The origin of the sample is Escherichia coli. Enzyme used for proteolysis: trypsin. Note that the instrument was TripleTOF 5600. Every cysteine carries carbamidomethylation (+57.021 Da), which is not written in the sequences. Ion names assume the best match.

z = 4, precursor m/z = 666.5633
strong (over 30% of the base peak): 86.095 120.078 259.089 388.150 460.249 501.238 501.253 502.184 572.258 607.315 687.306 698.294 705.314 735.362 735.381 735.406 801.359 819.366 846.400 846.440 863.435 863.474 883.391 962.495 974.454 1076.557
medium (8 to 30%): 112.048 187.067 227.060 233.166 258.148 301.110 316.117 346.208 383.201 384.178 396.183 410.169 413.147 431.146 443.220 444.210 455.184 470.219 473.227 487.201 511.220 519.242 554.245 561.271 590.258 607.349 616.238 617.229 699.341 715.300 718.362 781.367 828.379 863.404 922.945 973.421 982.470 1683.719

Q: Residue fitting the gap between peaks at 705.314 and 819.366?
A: The match is asparagine (N): gap 114.052, residue mass 114.043.

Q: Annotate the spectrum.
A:
- y6, 735.381
- y5, 607.315
- y7, 863.435
- y4, 460.249
- b7, 819.366
- b3-H2O, 388.150
- b4-H2O, 501.238
- b2, 259.089
- y9, 1076.557
- imm(L/I), 86.095
- y7-NH3, 846.400
- b6-H2O, 687.306
- y8, 962.495
- b6, 705.314
- y2-NH3, 258.148
- b9, 973.421
- y17(2+), 922.945
- y4-NH3, 443.220
- y3, 346.208
- y6-NH3, 718.362
- b16-H2O, 1683.719
- b4, 519.242

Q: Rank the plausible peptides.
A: EEFLADNPGIDAEDANVQQFNAQK, 0.99

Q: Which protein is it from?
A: Acidic protein MsyB (msyB, P25738), residues 16 to 39.

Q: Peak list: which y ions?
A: y3, y4, y5, y6, y7, y8, y9 and y17.